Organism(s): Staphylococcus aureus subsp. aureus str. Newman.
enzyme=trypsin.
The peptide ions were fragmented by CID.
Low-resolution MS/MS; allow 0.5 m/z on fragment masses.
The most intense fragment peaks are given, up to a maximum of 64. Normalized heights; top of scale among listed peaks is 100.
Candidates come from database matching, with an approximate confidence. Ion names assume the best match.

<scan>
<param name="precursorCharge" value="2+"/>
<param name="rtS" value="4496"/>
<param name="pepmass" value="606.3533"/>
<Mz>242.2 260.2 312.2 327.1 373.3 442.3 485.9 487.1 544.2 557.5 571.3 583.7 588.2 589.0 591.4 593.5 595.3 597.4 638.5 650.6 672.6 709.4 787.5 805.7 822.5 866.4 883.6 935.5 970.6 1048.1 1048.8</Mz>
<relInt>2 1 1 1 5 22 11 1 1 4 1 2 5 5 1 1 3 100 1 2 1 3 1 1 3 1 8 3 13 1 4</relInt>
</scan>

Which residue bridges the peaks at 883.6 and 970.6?
A gap of 87.0 fits serine (S), residue mass 87.0.

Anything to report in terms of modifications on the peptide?
Nope.

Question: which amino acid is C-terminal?
Lysine, i.e. K.

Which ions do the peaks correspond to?
597.4: precursor-18^2
442.3: y8^2
970.6: y9
485.9: y9^2
883.6: y8
373.3: y3
557.5: y5
822.5: b8-17
709.4: b7-17
935.5: b9-17
260.2: y2
312.2: b3-17

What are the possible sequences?
- QLSPNDAILLK (prob. 99%)

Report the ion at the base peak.
The peak at m/z 597.4 comes from precursor-18^2, that is, the whole peptide after loss of water.

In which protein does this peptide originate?
DUF4393 domain-containing protein (NWMN_0274, A0A0H3KFS4), residues 123 to 133.